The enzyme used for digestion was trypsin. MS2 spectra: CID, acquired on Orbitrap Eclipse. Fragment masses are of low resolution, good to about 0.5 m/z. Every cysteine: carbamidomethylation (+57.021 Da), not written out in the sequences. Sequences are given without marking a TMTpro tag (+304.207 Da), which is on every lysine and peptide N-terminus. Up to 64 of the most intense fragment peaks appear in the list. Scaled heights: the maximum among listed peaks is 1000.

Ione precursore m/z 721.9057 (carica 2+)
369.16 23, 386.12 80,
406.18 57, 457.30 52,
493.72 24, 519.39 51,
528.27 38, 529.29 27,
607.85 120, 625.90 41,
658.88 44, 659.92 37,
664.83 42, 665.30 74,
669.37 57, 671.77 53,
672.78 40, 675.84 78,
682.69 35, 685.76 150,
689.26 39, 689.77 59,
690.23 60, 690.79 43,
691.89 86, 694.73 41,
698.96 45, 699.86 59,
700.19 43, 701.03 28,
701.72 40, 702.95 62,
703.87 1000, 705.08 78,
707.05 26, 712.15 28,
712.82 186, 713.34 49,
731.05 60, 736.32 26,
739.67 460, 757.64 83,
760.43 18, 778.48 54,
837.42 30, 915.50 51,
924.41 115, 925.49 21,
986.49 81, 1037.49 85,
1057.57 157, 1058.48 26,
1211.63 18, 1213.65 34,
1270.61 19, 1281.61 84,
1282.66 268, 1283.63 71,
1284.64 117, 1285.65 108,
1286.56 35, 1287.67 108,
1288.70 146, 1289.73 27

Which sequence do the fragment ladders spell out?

The precursor ion at m/z 721.9057 carries charge 2+, so its neutral mass is 1441.797 Da.

y-ion series, C-terminus onward, starting at 19.018 (water plus a proton):
y ion 386.12: +367.10 = a stretch of undetermined residues
y ion 457.30: +71.18 = A
y ion 528.27: +70.97 = A
y ion 665.30: +137.03 = H
y ion 736.32: +71.02 = A
y ion 837.42: +101.10 = T
y ion 924.41: +86.99 = S
y ion 1037.49: +113.08 = L/I
Beyond the last y ion, up to the whole peptide (MH+): 405.31 = T with the terminal +304.21

b series | from N-terminus | start H+ (1.007):
b1 406.18: +405.17 = T with the terminal +304.21
b ion 778.48: +372.30 = tentatively W + W
b ion 915.50: +137.02 = H
b ion 986.49: +70.99 = A
b ion 1057.57: +71.08 = A
b ion 1211.63: +154.06 = a gap that may be G + P (this step gives no order)
Last b ion to MH+ minus water: 213.16 = a gap that may be G + R, or N + V (this step gives no order)

Putting the steps together: TLSTAHAA{154.06}{213.16}. This is not a full sequence. L stands for leucine or isoleucine, which have the same mass.

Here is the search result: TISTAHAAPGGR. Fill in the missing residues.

- PG: calculated 154.074, observed 154.06
- GR: calculated 213.123, observed 213.16
Whole peptide: calculated 1441.796 Da, measured 1441.797.

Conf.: confident
Fragment annotation: y4 386.12, y5 457.30, y6 528.27, y7 665.30, y8 736.32, y9 837.42, y10 924.41, y11 1037.49, b1 406.18, b5 778.48, b6 915.50, b7 986.49, b8 1057.57, b10 1211.63, b5-H2O 760.43, precursor-H2O 2+ 712.82, y10 isotope 925.49, b8 isotope 1058.48